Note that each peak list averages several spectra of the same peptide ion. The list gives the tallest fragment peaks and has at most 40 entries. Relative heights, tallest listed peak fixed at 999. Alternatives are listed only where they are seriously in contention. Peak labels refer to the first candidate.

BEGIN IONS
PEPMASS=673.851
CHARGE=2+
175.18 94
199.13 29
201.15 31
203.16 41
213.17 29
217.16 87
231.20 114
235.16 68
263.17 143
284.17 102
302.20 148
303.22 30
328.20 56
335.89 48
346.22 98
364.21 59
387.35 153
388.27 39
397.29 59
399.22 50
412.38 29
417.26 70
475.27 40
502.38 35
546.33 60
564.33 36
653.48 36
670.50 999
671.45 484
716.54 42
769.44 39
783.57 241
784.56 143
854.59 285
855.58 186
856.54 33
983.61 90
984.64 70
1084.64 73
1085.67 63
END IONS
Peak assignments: 175.18 y1 +R, 387.35 y3 +LV, 502.38 y4 +D, 670.50 y6 +PA, 335.89 y6^2, 783.57 y7 +L, 854.59 y8 +A, 983.61 y9 +E, 1084.64 y10 +T, 263.17 b2 +FD, 364.21 b3 +T, 564.33 b5 +EA, 653.48 y6-NH3, 346.22 b3-H2O, 475.27 b4-H2O, 546.33 b5-H2O, 235.16 a2, 388.27 y3+i, 671.45 y6+i, 784.56 y7+i, 855.58 y8+i, 984.64 y9+i, 1085.67 y10+i
Candidate sequences:
- FDTEALPADLVR: 0.99
PTMs: none; Share of listed intensity explained: 78%; Bonds covered: 8 of 11; Residues the ladder does not order: F1-D2, P7-A8, L10-V11

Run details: The analysed material came from Zea mays. Fragmentation used: HCD. Expect fragment mass errors of up to 0.5 m/z.